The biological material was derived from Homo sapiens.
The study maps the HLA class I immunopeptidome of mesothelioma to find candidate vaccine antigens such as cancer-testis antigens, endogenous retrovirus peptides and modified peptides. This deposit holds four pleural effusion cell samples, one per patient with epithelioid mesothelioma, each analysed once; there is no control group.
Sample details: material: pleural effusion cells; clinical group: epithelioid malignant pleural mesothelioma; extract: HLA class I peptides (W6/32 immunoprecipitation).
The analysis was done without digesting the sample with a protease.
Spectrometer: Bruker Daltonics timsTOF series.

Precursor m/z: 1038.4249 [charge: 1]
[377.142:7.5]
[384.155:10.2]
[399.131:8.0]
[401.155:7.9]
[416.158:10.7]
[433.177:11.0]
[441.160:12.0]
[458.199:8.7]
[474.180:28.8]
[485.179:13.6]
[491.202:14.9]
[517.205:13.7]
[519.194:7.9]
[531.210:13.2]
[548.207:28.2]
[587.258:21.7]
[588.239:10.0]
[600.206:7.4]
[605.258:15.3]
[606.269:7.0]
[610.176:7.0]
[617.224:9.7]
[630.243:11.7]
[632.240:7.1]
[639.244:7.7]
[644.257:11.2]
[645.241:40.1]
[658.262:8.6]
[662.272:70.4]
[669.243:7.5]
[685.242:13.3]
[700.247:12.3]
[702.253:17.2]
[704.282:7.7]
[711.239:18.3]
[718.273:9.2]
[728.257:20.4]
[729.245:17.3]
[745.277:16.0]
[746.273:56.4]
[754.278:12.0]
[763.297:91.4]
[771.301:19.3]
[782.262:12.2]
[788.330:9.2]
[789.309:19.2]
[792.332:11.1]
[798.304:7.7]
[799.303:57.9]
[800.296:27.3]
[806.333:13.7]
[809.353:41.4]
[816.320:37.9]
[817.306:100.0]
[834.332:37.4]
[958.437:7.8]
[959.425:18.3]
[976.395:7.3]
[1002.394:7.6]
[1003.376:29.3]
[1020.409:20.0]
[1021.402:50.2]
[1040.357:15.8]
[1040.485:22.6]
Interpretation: DNFGGGNTAW (confidence 99%)
Modified residues: none; Mass error: -2.6 ppm; From protein: Protein disulfide isomerase CRELD1 (CRELD1, Q96HD1); Observed mass: 1037.418 Da
Peak annotations: b9-NH3 (817.306) | b8 (763.297) | b8-NH3 (746.273) | prec-NH3 (1021.402) | y8 (809.353) | b9-H2O (816.320) | b9 (834.332) | b6 (548.207) | y6-H2O (587.258) | prec-H2O (1020.409) | b8-H2O (745.277) | y6 (605.258) | a9 (806.333) | y5-NH3 (531.210) | y8-NH3 (792.332) | y6-NH3 (588.239) | b3 (377.142) | y6+i (606.269)